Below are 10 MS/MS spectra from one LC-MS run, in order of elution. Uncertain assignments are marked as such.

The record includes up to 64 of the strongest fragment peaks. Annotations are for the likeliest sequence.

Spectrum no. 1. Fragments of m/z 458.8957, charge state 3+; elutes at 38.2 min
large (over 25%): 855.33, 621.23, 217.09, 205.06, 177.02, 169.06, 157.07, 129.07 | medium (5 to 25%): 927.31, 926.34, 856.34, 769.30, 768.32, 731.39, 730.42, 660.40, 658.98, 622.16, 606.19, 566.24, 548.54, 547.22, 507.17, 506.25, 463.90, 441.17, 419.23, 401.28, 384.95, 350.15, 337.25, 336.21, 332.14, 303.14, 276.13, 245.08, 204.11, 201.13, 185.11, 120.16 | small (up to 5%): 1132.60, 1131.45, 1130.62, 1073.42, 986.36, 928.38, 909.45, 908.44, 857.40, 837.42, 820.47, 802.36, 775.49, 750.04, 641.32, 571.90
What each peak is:
| m/z | ion |
|---|---|
| 204.11 | y2 +GK |
| 332.14 | y3 +K |
| 419.23 | y4 +S |
| 506.25 | y5 +S |
| 621.23 | y6 +D |
| 768.32 | y7 +F |
| 855.33 | y8 +S |
| 926.34 | y9 +A |
| 463.90 | y9++ |
| 1073.42 | y10 +F |
| 1130.62 | y11 +G |
| 566.24 | y11++ |
| 245.08 | b2 +LM |
| 129.07 | y1-H2O |
| 401.28 | y4-H2O |
| 837.42 | y8-H2O |
| 909.45 | y9-NH3 |
| 217.09 | a2 |
| 120.16 | imm. F |
| 507.17 | y5 M+1 |
| 622.16 | y6 M+1 |
| 769.30 | y7 M+1 |
| 856.34 | y8 M+1 |
| 927.31 | y9 M+1 |
Peptide call: LMGFASFDSSKGK (prob. 0.99)
PTMs: none
Observed mass: 1373.665 Da

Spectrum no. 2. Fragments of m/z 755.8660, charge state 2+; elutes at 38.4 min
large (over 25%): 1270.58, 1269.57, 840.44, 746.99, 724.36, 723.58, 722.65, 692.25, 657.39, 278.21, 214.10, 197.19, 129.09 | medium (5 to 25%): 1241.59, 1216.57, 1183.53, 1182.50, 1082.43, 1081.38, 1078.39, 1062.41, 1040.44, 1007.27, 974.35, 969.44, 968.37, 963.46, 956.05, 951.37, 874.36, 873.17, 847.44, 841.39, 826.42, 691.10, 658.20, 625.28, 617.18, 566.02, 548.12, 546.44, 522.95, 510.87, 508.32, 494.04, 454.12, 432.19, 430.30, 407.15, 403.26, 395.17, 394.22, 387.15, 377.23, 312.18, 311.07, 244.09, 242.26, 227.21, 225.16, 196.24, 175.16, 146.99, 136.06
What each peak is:
| m/z | ion |
|---|---|
| 146.99 | y1 +K |
| 278.21 | y2 +M |
| 494.04 | y4 +TD |
| 625.28 | y5 +M |
| 377.23 | y6++ +Q |
| 840.44 | y7 +S |
| 968.37 | y8 +Q |
| 1081.38 | y9 +L |
| 1182.50 | y10 +T |
| 1269.57 | y11 +S |
| 242.26 | b2 +QI |
| 430.30 | b4 +ST |
| 129.09 | y1-H2O |
| 951.37 | y8-NH3 |
| 225.16 | b2-NH3 |
| 311.07 | b3-H2O |
| 1216.57 | b11-NH3 |
| 214.10 | a2 |
| 746.99 | parent-H2O++ |
| 841.39 | y7 M+1 |
| 969.44 | y8 M+1 |
| 1183.53 | y10 M+1 |
| 1270.58 | y11 M+1 |
Peptide call: QISTLQSQMTDMK (prob. 0.99)
PTMs: none
Observed mass: 1509.717 Da

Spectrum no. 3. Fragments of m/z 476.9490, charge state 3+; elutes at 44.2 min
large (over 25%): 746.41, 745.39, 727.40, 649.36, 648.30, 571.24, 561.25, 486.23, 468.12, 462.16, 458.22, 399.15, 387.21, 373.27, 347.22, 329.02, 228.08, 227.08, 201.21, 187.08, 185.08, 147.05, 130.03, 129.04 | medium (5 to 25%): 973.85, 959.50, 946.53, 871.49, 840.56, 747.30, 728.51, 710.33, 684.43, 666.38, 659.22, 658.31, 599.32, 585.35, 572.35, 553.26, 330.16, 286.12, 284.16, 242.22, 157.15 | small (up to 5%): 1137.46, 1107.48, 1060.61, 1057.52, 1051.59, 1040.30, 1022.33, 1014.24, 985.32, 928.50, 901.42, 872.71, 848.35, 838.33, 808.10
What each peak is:
| m/z | ion |
|---|---|
| 147.05 | y1 +K |
| 347.22 | y3 +SI |
| 462.16 | y4 +D |
| 561.25 | y5 +V |
| 648.30 | y6 +S |
| 745.39 | y7 +P |
| 373.27 | y7++ |
| 959.50 | y9 +TL |
| 658.31 | y12++ +KEV |
| 242.22 | b2 +IK |
| 571.24 | b5 +EVT |
| 286.12 | b5++ |
| 684.43 | b6 +L |
| 129.04 | y1-H2O |
| 553.26 | b5-H2O |
| 666.38 | b6-H2O |
| 585.35 | b11++ or y11-H2O++ |
| 572.35 | b5 M+1 |
| 649.36 | y6 M+1 |
| 746.41 | y7 M+1 |
Peptide call: IKEVTLPSVDSIK (prob. 0.99)
PTMs: none
Observed mass: 1427.825 Da

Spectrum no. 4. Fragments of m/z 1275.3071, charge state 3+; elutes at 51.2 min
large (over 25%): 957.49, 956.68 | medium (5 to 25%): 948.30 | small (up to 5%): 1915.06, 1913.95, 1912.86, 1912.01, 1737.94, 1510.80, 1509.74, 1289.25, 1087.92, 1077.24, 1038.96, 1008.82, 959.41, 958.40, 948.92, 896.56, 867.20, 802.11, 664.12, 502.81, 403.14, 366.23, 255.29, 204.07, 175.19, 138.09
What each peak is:
| m/z | ion |
|---|---|
| 1912.01 | y16 |
| 1912.86 | b17 |
| 956.68 | y16++ or y8 |
| 1913.95 | b17 M+1 |
Peptide call: QNNSTDCGLFLLQYVESFVQKPIENFDSPIHLK (prob. 0.50) / something unlisted (prob. 0.50)
Observed mass: 3822.899 Da

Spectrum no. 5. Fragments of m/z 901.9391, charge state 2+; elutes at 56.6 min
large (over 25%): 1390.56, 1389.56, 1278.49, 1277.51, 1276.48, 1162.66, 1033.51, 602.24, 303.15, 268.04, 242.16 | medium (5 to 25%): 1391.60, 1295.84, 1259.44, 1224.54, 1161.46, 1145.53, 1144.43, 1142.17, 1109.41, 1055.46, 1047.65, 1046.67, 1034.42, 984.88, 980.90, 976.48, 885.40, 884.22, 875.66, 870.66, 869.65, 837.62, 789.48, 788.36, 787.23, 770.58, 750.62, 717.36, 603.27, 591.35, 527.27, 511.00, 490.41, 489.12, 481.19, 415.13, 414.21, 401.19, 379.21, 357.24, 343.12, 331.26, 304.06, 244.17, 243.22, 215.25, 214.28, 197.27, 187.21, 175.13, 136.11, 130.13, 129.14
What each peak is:
| m/z | ion |
|---|---|
| 175.13 | y1 +R |
| 489.12 | y4 +NAE |
| 602.24 | y5 +L |
| 717.36 | y6 +D |
| 788.36 | y7 +A |
| 1033.51 | y9 +MN |
| 1161.46 | y10 +Q |
| 1276.48 | y11 +D |
| 1389.56 | y12 +I |
| 414.21 | b4 |
| 527.27 | b5 +I |
| 357.24 | y3-H2O |
| 1144.43 | y10-NH3 |
| 1259.44 | y11-NH3 |
| 268.04 | b3-H2O |
| 603.27 | y5 M+1 |
| 1034.42 | y9 M+1 |
| 1277.51 | y11 M+1 |
Peptide call: ATLQIDQMNADLNAER (prob. 0.99)
PTMs: none
Observed mass: 1801.864 Da

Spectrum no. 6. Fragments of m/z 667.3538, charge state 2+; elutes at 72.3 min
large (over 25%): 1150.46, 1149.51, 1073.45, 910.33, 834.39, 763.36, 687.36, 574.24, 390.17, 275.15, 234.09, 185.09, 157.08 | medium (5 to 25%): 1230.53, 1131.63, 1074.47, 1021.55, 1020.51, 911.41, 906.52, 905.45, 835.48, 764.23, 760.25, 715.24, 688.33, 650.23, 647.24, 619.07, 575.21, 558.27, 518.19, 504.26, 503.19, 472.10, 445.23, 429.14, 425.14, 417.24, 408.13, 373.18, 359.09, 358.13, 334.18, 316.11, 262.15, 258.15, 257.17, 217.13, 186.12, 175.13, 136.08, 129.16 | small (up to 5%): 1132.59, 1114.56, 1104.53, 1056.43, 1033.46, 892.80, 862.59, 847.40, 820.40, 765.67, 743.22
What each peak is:
| m/z | ion |
|---|---|
| 275.15 | y2 +QK |
| 390.17 | y3 +D |
| 503.19 | y4 +I |
| 574.24 | y5 +A |
| 687.36 | y6 +L |
| 834.39 | y7 +F |
| 905.45 | y8 +A |
| 1020.51 | y9 +D |
| 1149.51 | y10 +E |
| 185.09 | b2 +AL |
| 429.14 | b4 +ED |
| 647.24 | b6 +AF |
| 760.25 | b7 +L |
| 257.17 | y2-H2O |
| 258.15 | y2-NH3 |
| 373.18 | y3-NH3 |
| 1131.63 | y10-H2O |
| 157.08 | a2 |
| 472.10 | a5 |
| 504.26 | y4 M+1 |
| 575.21 | y5 M+1 |
| 688.33 | y6 M+1 |
| 835.48 | y7 M+1 |
| 1150.46 | y10 M+1 |
Peptide call: ALEDAFLAIDQK (prob. 0.99)
PTMs: none
Observed mass: 1332.693 Da

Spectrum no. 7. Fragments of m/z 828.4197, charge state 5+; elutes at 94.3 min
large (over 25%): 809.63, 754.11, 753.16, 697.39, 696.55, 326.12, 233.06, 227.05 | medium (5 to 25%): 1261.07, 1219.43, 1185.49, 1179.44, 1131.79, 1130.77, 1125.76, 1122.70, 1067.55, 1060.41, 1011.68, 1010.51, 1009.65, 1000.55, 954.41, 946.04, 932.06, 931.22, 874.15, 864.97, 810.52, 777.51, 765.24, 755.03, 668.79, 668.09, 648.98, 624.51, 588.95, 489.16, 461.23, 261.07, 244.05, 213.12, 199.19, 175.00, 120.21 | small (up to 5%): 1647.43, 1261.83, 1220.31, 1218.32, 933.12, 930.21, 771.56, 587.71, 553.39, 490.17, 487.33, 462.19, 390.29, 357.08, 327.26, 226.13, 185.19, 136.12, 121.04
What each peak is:
| m/z | ion |
|---|---|
| 175.00 | y1 +R |
| 553.39 | y9++ |
| 588.95 | y10++ +A |
| 624.51 | y11++ +A |
| 668.09 | y12++ +S |
| 696.55 | y13++ +G |
| 753.16 | y14++ +I |
| 809.63 | y15++ +L |
| 874.15 | y16++ +E |
| 931.22 | y17++ +N |
| 1219.43 | y22++ |
| 261.07 | b2 +FL |
| 487.33 | b4 +PE |
| 233.06 | a2 |
| 1130.77 | y31+++ or b20-H2O++ |
| 136.12 | imm. Y |
Peptide call: FLPEVYPDGFKGHTLSCEEQNELIGSAASIYVALQRR (prob. 0.90)
PTMs: none
Observed mass: 4137.062 Da

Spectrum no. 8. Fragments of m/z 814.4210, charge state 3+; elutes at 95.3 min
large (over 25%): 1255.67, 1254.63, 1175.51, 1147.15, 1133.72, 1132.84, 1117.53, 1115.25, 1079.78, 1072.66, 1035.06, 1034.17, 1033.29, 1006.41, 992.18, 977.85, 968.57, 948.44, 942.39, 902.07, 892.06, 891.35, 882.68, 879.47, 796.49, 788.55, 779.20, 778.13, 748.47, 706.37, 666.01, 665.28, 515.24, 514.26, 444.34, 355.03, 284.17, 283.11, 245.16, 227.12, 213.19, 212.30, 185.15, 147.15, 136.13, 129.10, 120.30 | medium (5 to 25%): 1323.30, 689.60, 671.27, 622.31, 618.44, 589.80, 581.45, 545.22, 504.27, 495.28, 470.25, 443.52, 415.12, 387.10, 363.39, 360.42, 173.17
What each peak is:
| m/z | ion |
|---|---|
| 706.37 | y6 |
| 1117.53 | y9 +TYF |
| 1254.63 | y10 +H |
| 891.35 | y15++ |
| 942.39 | y16++ +T |
| 977.85 | y17++ +A |
| 1006.41 | y18++ +G |
| 671.27 | y18+++ |
| 1079.78 | y19++ +F |
| 1115.25 | y20++ +A |
| 213.19 | b2 +VL |
| 284.17 | b3 +A |
| 1034.17 | b19++ |
| 504.27 | y4-H2O |
| 968.57 | y17-H2O++ |
| 470.25 | b5-H2O |
| 185.15 | a2 |
| 136.13 | imm. Y |
Peptide call: VLAFGATPESTLHTYFPSFLSR (prob. 0.99)
PTMs: none
Observed mass: 2440.241 Da

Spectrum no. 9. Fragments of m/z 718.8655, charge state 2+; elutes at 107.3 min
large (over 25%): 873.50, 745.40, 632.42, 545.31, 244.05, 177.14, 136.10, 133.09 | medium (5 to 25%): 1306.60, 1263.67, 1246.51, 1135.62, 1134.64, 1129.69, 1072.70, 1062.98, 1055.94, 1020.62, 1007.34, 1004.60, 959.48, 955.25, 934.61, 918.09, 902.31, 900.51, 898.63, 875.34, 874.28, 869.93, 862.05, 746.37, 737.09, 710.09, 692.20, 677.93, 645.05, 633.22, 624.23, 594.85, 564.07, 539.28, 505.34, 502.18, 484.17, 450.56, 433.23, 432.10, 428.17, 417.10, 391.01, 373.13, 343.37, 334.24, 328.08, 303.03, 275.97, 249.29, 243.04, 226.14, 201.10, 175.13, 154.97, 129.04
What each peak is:
| m/z | ion |
|---|---|
| 175.13 | y1 +R |
| 432.10 | y4 +SGL |
| 545.31 | y5 +L |
| 632.42 | y6 +S |
| 745.40 | y7 +L |
| 873.50 | y8 +Q |
| 1020.62 | y9 +F |
| 1134.64 | y10 +N |
| 1263.67 | y11 +E |
| 303.03 | b2 +(+42.01)-ME |
| 417.10 | b3 +N |
| 564.07 | b4 +F |
| 692.20 | b5 +Q |
| 710.09 | parent-H2O++ |
| 633.22 | y6 M+1 |
| 746.37 | y7 M+1 |
Peptide call: (+42.01)-MENFQLSLSGLR (prob. 0.99)
PTMs: acetylation on the N-terminus
Observed mass: 1435.716 Da

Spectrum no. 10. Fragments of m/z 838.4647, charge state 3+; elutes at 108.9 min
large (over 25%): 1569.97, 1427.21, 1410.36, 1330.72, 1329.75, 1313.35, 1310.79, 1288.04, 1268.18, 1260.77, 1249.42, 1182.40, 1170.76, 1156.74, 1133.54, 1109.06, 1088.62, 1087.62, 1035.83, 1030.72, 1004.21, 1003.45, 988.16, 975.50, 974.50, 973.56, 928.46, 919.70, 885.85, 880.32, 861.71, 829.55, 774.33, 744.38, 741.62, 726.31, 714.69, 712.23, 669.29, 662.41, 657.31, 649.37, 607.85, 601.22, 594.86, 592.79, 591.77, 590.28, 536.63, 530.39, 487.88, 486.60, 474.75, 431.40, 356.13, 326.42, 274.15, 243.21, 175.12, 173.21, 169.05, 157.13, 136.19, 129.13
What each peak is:
| m/z | ion |
|---|---|
| 175.12 | y1 +R |
| 774.33 | y6 |
| 1087.62 | y9 +LLS |
| 1329.75 | y11 +EI |
| 592.79 | b11++ |
| 657.31 | b12++ +E |
| 157.13 | y1-H2O |
Peptide call: MAGEGRLQEVIEILLSLEKQTR (prob. 0.90)
PTMs: none
Observed mass: 2512.372 Da

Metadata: The material is from Xenopus laevis. Conditions of this sample: material: egg extract; extract: biotinylated H3.3 N-terminal tail peptide pull-down, streptavidin beads. Digestion was done with trypsin. The instrument in this experiment was Orbitrap Fusion; ions were fragmented by HCD. Fragment masses are of low resolution, good to about 0.5 m/z.